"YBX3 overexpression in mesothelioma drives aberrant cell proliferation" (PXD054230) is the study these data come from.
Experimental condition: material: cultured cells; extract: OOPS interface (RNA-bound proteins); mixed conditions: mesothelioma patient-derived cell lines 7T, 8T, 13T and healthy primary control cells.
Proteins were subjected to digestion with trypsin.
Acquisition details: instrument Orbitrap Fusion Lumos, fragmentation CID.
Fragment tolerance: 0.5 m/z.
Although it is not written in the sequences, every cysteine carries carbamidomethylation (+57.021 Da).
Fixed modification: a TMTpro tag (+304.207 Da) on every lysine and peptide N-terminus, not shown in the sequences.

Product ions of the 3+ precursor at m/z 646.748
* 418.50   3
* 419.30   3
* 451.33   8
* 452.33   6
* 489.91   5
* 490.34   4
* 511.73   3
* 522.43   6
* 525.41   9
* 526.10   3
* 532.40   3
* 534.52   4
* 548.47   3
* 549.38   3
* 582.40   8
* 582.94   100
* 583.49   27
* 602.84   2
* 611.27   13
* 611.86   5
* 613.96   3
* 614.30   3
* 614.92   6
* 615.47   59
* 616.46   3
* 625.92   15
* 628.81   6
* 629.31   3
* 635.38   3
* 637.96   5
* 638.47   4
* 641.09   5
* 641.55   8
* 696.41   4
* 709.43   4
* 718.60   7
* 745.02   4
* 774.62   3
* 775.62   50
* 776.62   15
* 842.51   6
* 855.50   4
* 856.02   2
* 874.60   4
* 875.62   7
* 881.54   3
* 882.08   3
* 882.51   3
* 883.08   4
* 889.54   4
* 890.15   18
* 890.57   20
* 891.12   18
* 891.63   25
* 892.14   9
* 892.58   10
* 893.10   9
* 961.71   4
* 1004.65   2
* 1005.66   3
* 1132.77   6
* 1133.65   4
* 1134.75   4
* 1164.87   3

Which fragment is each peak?
y1 451.33, y2 522.43, b4²⁺ 525.41, b5²⁺ 582.40, b6²⁺ 611.27, y4 718.60, y5 775.62, y5 13C 776.62, y6 889.54

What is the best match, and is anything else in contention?
  KLQANGPVAK | 0.99

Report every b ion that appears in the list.
b4, b5 and b6.

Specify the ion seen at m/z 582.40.
The annotation at m/z 582.40 is b5²⁺, which stands for the first 5 residues (KLQAN), charge 2+.